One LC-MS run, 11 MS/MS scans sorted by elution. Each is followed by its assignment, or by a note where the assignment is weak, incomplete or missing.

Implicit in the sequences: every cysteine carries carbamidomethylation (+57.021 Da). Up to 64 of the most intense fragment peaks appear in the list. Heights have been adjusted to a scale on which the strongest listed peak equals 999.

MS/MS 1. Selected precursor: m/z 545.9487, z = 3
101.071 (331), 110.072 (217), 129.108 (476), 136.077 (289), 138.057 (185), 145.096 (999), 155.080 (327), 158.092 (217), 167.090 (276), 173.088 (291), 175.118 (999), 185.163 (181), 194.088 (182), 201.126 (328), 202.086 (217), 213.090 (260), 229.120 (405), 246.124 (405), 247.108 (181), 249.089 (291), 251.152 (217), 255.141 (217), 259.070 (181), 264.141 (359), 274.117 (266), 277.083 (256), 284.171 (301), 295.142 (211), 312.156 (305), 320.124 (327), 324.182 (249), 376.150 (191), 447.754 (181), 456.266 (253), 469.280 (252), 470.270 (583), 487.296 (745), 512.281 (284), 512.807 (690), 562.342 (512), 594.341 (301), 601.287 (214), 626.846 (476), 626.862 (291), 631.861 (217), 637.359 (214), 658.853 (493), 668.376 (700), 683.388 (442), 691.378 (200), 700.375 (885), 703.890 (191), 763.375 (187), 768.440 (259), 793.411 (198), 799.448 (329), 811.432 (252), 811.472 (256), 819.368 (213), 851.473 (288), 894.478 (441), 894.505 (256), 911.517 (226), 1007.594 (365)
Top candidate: TAM[Oxidation]EVLM[Oxidation]QGRPSKR - probable
Ions assigned:
175.118 y_1
487.296 y_4
594.341 y_10²⁺
658.853 y_11²⁺
173.088 b_2
320.124 b_3
158.092 y_1-NH3
469.280 y_4-H2O
470.270 y_4-NH3
683.388 y_6-NH3
911.517 y_8-CH4SO
155.080 b_2-H2O
145.096 a_2
376.150 internal M[Oxidation]EV
101.071 imm(Q)

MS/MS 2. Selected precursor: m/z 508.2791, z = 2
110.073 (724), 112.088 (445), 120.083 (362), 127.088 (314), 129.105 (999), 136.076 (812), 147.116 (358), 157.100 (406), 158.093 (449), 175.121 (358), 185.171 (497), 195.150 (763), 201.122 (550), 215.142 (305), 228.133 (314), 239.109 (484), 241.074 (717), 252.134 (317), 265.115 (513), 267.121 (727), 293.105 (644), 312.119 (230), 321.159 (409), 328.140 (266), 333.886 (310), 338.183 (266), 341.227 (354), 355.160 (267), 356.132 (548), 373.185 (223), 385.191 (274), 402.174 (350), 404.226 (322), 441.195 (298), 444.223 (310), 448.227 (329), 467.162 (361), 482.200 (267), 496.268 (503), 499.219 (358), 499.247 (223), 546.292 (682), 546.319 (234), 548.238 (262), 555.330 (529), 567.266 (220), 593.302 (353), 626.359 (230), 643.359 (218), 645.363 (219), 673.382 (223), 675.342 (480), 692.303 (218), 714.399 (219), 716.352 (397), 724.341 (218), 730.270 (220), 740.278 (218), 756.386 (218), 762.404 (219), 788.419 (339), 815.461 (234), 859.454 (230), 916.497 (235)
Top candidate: VGALEAAATGR - probable
Ions assigned:
175.121 y_1
404.226 y_4
546.292 y_6
675.342 y_7
788.419 y_8
859.454 y_9
916.497 y_10
228.133 b_3
158.093 y_1-NH3
112.088 imm(R-NH3)

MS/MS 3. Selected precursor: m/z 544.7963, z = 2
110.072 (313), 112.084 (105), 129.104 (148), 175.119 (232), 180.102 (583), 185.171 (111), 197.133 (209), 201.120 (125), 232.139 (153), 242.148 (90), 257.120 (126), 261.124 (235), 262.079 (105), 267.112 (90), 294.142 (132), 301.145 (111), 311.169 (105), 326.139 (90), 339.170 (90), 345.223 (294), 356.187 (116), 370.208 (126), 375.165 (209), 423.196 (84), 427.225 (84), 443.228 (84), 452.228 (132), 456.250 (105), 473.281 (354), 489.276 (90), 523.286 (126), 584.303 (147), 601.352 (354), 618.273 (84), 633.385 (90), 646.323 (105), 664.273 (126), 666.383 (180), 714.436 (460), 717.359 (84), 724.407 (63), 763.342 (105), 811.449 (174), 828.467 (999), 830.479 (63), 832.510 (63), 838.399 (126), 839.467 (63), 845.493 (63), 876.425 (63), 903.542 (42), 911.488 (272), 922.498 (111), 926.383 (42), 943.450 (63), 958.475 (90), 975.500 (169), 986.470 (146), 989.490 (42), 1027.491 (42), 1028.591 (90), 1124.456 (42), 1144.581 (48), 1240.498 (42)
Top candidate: IM[Oxidation]NLQQIGR - secure
Ions assigned:
175.119 y_1
232.139 y_2
345.223 y_3
473.281 y_4
601.352 y_5
714.436 y_6
828.467 y_7
975.500 y_8
261.124 b_2
375.165 b_3
456.250 y_4-NH3
811.449 y_7-NH3
958.475 y_8-NH3
311.169 b_3-CH4SO
370.208 internal LQQ
427.225 internal QQIG

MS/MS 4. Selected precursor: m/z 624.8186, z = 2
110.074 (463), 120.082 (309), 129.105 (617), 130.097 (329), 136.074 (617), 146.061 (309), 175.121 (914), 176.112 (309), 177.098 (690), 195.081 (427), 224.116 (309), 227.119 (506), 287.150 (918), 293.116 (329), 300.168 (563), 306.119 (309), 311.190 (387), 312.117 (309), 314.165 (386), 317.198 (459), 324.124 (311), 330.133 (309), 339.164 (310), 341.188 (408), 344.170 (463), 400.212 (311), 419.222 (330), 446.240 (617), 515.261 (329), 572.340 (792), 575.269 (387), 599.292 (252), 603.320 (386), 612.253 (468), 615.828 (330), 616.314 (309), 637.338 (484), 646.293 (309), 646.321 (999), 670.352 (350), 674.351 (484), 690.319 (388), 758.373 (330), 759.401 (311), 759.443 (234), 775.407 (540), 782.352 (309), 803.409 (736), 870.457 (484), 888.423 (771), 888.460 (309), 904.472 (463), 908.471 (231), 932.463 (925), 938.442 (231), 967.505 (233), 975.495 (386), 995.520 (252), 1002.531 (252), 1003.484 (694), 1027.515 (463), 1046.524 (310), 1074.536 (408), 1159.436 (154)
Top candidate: GEVGFLAEDRR - uncertain
Ions assigned:
175.121 y_1
446.240 y_3
646.321 y_5
759.401 y_6
603.320 b_6
674.351 b_7
803.409 b_8
1074.536 b_10
888.460 y_7-H2O
775.407 a_8
1046.524 a_10
616.314 parent-NH3²⁺
120.082 imm(F)

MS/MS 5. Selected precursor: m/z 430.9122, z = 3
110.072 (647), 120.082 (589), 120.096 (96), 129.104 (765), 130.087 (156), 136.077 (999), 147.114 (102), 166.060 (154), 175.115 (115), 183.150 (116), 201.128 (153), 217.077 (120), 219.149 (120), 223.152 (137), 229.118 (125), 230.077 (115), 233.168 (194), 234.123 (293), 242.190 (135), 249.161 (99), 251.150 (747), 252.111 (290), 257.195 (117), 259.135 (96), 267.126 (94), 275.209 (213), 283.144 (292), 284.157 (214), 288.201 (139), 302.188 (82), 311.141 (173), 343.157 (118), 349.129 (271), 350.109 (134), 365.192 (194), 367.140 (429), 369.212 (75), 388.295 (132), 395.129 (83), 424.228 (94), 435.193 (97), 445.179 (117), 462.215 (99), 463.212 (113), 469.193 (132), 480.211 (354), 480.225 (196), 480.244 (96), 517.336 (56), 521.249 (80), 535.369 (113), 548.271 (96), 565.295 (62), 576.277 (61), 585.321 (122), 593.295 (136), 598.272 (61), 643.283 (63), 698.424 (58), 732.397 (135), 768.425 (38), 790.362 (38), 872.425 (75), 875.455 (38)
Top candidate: LHNDLYFIKK - secure
Ions assigned:
147.114 y_1
275.209 y_2
388.295 y_3
535.369 y_4
698.424 y_5
251.150 b_2
365.192 b_3
480.225 b_4
593.295 b_5
129.104 y_1-H2O
130.087 y_1-NH3
462.215 b_4-H2O
576.277 b_5-NH3
223.152 a_2
367.140 internal HND
424.228 internal LYF
110.072 imm(H)
120.082 imm(F)
136.077 imm(Y)

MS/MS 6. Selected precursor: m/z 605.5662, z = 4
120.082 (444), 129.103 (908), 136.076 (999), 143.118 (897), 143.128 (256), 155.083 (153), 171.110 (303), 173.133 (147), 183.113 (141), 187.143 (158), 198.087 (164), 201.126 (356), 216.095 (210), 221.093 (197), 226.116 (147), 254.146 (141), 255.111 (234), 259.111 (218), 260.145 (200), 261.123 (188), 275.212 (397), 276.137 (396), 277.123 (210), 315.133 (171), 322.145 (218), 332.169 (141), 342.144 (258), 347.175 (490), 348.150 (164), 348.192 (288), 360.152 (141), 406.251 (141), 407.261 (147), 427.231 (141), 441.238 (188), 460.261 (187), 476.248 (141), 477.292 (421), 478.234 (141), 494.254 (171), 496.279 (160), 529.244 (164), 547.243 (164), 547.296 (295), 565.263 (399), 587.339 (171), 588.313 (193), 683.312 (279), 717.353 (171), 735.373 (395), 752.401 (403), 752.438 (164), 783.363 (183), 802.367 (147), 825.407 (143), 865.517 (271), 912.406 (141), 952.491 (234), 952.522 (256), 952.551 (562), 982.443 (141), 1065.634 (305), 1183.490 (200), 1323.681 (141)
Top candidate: AVTGYKDPYSGNTISLFQAMKK - probable
Ions assigned:
275.212 y_2
406.251 y_3
477.292 y_4
752.401 y_6
865.517 y_7
952.522 y_8
1065.634 y_9
171.110 b_2
735.373 b_7
129.103 y_1-H2O
460.261 y_4-NH3
588.313 y_5-NH3
254.146 b_3-H2O
717.353 b_7-H2O
825.407 b_16-H2O²⁺
143.118 a_2
322.145 internal TGY
347.175 internal FQA
348.192 internal SLF
360.152 internal SGNT
120.082 imm(F)
136.076 imm(Y)

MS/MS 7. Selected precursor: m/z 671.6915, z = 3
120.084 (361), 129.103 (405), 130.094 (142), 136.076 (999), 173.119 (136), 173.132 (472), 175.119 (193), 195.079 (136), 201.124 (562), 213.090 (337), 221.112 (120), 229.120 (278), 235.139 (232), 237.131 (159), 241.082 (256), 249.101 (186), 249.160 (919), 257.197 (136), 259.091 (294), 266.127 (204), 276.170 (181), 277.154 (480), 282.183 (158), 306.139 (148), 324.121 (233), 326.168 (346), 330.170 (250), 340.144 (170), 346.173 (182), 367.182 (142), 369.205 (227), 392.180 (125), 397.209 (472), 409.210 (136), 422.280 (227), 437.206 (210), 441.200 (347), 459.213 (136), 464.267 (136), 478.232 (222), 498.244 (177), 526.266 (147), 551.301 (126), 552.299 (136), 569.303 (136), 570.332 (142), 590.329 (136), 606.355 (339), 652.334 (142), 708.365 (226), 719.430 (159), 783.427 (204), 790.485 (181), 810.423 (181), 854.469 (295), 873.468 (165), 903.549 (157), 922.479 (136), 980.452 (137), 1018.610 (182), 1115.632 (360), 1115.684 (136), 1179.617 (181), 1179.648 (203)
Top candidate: LYVTVEEPDLAITM[Oxidation]FKK - probable
Ions assigned:
422.280 y_3
569.303 y_4
854.469 y_7
1179.648 y_10
590.329 y_10²⁺
277.154 b_2
129.103 y_1-H2O
257.197 y_2-H2O
551.301 y_4-H2O
790.485 y_7-CH4SO
810.423 y_14-H2O²⁺
249.160 a_2
326.168 internal PDL
397.209 internal PDLA
136.076 imm(Y)

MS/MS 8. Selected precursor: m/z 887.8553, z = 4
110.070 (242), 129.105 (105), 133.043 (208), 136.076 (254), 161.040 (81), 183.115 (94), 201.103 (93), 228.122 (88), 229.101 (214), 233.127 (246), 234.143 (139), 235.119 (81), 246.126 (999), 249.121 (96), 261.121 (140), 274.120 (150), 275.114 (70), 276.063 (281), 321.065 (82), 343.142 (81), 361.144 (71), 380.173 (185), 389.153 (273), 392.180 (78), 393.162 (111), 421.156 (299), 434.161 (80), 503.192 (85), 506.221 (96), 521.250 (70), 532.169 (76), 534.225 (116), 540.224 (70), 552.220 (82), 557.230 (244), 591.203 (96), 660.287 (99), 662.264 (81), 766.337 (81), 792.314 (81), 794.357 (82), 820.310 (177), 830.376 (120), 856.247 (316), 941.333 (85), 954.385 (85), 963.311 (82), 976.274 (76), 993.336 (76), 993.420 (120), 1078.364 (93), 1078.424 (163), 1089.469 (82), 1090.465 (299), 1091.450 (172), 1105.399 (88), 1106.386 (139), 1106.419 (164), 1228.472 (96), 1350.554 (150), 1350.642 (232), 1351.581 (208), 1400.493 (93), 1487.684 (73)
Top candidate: CLCDLYMHPYCCCDLHPYPYCLCYSK - probable
Ions assigned:
234.143 y_2
557.230 y_4
993.420 y_7
1090.465 y_8
1228.472 y_18²⁺
274.120 b_2
434.161 b_3
662.264 b_5
820.310 b_18³⁺
133.043 a_1
246.126 a_2
392.180 internal DLY
110.070 imm(H)
136.076 imm(Y)

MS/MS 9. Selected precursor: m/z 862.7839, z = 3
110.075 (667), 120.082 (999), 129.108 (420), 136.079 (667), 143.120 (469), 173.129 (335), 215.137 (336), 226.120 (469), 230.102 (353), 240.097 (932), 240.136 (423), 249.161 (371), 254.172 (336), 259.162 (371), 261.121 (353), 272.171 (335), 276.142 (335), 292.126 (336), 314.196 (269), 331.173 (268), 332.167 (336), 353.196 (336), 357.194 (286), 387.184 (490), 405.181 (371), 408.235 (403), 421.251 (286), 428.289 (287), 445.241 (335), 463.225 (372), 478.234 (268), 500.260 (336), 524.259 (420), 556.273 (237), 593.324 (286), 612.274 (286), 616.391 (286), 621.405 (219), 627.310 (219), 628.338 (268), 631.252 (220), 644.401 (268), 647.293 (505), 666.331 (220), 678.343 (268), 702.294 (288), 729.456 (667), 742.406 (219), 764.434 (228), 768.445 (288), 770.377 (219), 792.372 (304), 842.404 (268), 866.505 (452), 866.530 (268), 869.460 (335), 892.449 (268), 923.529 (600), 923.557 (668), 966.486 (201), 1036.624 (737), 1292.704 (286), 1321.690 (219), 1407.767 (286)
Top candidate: EQFLM[Oxidation]AISDKDQQLGHLQSLLR - probable
Ions assigned:
729.456 y_6
866.530 y_7
923.529 y_8
1036.624 y_9
1407.767 y_12
768.445 y_13²⁺
869.460 y_15²⁺
405.181 b_3
240.097 b_2-H2O
500.260 b_4-H2O
647.293 b_5-H2O
387.184 internal AISD
120.082 imm(F)

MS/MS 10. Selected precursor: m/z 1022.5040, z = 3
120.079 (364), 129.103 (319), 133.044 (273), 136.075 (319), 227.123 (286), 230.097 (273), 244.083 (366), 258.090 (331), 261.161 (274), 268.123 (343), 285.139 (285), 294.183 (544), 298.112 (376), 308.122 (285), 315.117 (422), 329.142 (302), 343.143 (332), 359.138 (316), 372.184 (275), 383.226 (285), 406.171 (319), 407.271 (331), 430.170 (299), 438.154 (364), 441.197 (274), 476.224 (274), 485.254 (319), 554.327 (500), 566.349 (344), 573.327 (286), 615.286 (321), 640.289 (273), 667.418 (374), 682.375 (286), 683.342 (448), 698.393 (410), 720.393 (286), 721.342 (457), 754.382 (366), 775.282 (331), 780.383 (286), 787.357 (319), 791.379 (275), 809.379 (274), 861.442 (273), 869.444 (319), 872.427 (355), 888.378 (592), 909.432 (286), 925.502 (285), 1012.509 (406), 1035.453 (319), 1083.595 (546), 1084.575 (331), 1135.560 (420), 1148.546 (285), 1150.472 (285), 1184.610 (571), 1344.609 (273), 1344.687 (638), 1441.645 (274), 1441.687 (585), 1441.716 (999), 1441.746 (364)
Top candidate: KTLLQNYCNLNFDPCTASEELFLFK - probable
Ions assigned:
294.183 y_2
407.271 y_3
554.327 y_4
667.418 y_5
925.502 y_7
1184.610 y_10
1441.716 y_12
721.342 y_12²⁺
909.432 y_15²⁺
1135.560 b_9
129.103 y_1-H2O
1344.687 b_11-H2O
359.138 internal PCT
406.171 internal QNY
120.079 imm(F)
133.044 imm(C(cam))
136.075 imm(Y)

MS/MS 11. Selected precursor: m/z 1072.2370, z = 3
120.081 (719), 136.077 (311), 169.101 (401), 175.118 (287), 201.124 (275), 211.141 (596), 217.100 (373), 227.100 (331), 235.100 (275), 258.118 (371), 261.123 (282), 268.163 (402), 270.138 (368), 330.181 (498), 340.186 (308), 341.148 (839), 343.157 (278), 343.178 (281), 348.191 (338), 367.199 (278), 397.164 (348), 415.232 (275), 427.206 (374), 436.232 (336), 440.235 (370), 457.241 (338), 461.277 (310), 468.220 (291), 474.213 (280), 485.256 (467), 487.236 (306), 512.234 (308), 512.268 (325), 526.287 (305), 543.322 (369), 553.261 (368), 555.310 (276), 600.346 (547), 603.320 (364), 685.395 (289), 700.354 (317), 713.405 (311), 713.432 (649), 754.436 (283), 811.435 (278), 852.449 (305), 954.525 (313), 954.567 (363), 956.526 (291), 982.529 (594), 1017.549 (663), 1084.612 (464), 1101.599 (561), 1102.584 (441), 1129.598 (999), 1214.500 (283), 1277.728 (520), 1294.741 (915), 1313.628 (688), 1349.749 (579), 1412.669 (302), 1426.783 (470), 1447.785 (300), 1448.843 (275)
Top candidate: FSLILM[Oxidation]PENPILFNFQPLKQDLGPAVTR - probable
Ions assigned:
175.118 y_1
543.322 y_5
600.346 y_6
713.432 y_7
956.526 y_9
1084.612 y_10
1294.741 y_12
348.191 b_3
461.277 b_4
811.435 y_8-NH3
1277.728 y_12-NH3
217.100 b_2-H2O
330.181 b_3-H2O
268.163 internal LGP
120.081 imm(F)

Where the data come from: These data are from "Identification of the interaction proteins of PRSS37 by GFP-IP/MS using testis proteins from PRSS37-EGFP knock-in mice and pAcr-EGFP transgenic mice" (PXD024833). The biological material was derived from Mus musculus. The study seeks interaction partners of the testis serine protease PRSS37. GFP immunoprecipitations from testis lysates of PRSS37-EGFP knock-in heterozygous mice (three) were compared with those from pAcr-EGFP transgenic mice (three), which served as negative controls for nonspecific binding to anti-GFP beads. Testis lysates immunoprecipitated with anti-GFP mAb magnetic beads; SDS elution, TCA precipitation, reduction/alkylation, trypsin digestion; nanoLC C18 90 min gradient on TripleTOF 5600, IDA mode. Protease: trypsin. Which instrument? TripleTOF 5600.